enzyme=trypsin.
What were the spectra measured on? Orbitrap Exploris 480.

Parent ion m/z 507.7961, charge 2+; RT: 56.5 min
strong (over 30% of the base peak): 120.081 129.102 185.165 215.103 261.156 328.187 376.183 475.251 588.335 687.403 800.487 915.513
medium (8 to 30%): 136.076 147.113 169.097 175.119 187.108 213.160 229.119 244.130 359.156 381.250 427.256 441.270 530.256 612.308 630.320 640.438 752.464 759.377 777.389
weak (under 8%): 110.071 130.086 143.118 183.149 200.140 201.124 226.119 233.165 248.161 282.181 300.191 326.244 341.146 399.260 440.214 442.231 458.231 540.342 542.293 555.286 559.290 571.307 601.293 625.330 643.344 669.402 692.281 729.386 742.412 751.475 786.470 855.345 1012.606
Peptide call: VDLVIVDNK - very high, 99%
Elemental formula: C45H79N11O15
Monoisotopic mass: 1013.5757 Da
Precursor error: +1.9 ppm
Explained intensity: 68%
Backbone bonds with an ion: 8 of 8
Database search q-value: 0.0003
Observed mass: 1013.578 Da
Residues the ladder does not order: none
Assigned peaks:
y1+: 147.113
y2+: 261.156
y3+: 376.183
y4+: 475.251
y5+: 588.335
y6+: 687.403
y7+: 800.487
y8+: 915.513
b2+: 215.103
b3+: 328.187
b4+: 427.256
b5+: 540.342
y1-H2O+: 129.102
y1-NH3+: 130.086
y2-NH3+: 244.130
y3-NH3+: 359.156
y5-NH3+: 571.307
a2+: 187.108
a3+: 300.191
a4+: 399.260
int(LV-CO): 185.165
int(DL-CO): 201.124
int(LV): 213.160
int(DL): 229.119
int(LVI): 326.244
int(DLVI): 441.270
int(IVDN): 442.231